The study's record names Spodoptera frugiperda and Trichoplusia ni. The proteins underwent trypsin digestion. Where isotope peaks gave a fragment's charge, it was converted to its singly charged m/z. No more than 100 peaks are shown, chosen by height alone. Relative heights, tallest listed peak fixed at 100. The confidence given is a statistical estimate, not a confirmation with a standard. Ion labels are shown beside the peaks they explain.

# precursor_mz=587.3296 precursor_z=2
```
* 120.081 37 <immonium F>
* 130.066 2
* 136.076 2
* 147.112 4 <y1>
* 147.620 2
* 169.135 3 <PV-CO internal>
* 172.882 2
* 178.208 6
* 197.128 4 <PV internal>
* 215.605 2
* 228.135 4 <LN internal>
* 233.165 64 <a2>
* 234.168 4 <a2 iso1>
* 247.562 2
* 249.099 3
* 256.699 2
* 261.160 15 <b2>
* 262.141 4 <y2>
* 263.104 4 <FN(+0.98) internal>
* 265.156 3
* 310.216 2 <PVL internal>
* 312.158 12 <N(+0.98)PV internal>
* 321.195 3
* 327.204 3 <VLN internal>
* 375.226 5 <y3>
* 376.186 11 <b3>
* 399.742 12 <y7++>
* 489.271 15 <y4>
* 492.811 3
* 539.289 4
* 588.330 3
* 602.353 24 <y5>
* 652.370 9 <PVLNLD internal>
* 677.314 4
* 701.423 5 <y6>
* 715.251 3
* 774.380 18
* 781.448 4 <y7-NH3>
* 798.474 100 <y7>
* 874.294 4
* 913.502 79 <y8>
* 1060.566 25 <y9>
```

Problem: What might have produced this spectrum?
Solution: LFN(+0.98)PVLNLDK
Certainty: 99%
Runners-up: n/a

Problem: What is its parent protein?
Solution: Large ribosomal subunit protein uL15 (LOC118281682, Q962T8, Spodoptera frugiperda), residues 68 to 77; the same sequence is also encoded elsewhere (other genes: 1).